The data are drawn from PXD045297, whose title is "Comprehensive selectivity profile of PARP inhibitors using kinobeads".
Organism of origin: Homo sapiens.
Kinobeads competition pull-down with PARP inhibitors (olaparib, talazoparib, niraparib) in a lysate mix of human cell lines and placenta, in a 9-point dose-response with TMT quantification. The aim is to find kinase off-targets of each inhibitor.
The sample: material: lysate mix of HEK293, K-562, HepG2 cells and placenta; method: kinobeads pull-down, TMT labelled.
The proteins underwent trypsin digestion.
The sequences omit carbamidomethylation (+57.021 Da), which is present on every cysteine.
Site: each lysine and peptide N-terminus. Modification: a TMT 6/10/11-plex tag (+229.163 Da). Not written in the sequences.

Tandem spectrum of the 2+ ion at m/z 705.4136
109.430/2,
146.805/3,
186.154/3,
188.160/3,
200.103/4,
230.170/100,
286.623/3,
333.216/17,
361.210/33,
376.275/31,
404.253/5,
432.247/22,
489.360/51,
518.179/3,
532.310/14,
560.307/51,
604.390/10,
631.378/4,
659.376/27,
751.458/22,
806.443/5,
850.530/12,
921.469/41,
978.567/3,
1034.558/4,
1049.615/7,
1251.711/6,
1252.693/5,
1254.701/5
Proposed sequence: MAQVFDLK
Confidence: high
Mass error: -2.0 ppm
Share of listed intensity explained: 92%
Backbone bonds with an ion: 7 of 7
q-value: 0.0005
From protein: 1-phosphatidylinositol 3-phosphate 5-kinase (PIKFYVE, Q9Y2I7)
Position in protein: 1946-1953
Neutral mass: 1408.813 Da
Interpreted peaks:
109.430/2 "?",
146.805/3 "?",
186.154/3 "?",
188.160/3 "?",
200.103/4 "int. AQ",
230.170/100 "whole tag",
286.623/3 "?",
333.216/17 "a1",
361.210/33 "b1",
376.275/31 "y1",
404.253/5 "a2",
432.247/22 "b2",
489.360/51 "y2",
518.179/3 "?",
532.310/14 "a3",
560.307/51 "b3",
604.390/10 "y3",
631.378/4 "a4",
659.376/27 "b4",
751.458/22 "y4",
806.443/5 "b5",
850.530/12 "y5",
921.469/41 "b6",
978.567/3 "?",
1034.558/4 "b7",
1049.615/7 "y7",
1251.711/6 "?",
1252.693/5 "?",
1254.701/5 "?"